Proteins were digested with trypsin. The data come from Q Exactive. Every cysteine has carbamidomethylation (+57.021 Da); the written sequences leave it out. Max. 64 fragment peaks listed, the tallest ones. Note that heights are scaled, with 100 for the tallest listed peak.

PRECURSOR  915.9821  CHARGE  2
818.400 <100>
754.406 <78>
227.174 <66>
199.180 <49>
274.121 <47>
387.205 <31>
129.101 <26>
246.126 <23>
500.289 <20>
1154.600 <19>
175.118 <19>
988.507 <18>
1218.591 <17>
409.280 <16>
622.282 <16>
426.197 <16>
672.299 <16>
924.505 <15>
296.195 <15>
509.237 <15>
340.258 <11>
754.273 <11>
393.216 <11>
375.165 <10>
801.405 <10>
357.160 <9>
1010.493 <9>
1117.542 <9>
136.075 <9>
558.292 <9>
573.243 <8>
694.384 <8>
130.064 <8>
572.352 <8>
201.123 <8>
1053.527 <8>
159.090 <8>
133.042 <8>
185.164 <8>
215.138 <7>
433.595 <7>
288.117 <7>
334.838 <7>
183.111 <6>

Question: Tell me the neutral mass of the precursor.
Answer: 1829.950 Da, calculated as (m/z − 1.00728) × 2.

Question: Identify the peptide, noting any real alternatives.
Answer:
1) LIICITEGIPVNDM(+15.99)VK	0.99

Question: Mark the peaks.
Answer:
818.40 → y7
754.41 → y7-64
227.17 → b2
199.18 → a2
387.21 → IIC internal
129.10 → y1-18
500.29 → b4
1154.60 → y11-64
988.51 → y9
1218.59 → y11
622.28 → y5
426.20 → PVND internal
672.30 → PVNDM(+15.99)V internal
924.51 → y9-64
340.26 → b3
393.22 → y3
375.17 → CIT internal
357.16 → CIT-18 internal
1117.54 → y10
133.04 → imm. C(cam)
288.12 → TEG internal

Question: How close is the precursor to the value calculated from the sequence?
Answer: theoretical_mz=915.9888; error=-7.3 ppm.